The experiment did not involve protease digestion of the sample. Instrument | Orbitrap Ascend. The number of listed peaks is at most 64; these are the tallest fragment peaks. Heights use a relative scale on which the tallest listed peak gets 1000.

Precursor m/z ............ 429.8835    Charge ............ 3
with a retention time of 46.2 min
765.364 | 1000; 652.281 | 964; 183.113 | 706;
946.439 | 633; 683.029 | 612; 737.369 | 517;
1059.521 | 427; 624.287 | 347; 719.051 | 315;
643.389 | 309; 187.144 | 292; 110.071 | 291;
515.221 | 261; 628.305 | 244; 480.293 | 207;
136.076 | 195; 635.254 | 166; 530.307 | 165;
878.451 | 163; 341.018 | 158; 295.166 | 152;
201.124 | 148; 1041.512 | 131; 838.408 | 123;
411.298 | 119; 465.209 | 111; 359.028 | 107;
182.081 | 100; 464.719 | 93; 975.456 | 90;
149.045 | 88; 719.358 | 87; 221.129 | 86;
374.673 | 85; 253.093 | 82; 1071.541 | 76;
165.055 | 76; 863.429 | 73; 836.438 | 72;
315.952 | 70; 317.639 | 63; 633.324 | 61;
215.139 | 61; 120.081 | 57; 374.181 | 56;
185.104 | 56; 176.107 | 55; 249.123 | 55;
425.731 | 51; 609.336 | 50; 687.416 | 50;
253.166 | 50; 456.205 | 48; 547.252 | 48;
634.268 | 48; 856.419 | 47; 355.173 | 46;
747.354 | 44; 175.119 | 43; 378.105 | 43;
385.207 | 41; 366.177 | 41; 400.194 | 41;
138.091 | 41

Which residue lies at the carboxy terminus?
Tyrosine (Y).

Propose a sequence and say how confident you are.
EVIRENDHLY
Assignment confidence: 99%

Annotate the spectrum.
182.081 y1, 295.166 y2, 547.252 y4, 946.439 y7, 1059.521 y8, 856.419 b7, 464.719 y7-H2O^2+, 465.209 y7-NH3^2+, 1041.512 y8-H2O, 480.293 b4-H2O, 609.336 b5-H2O, 838.408 b7-H2O, 975.456 b8-H2O, 201.124 a2, 366.177 internal DHL, 400.194 internal REN, 515.221 internal REND, 110.071 imm H, 136.076 imm Y

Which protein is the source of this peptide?
Serine/threonine-protein kinase MAK (MAK, P20794), residues 67 to 76 (not unique: other genes encoding it, 1).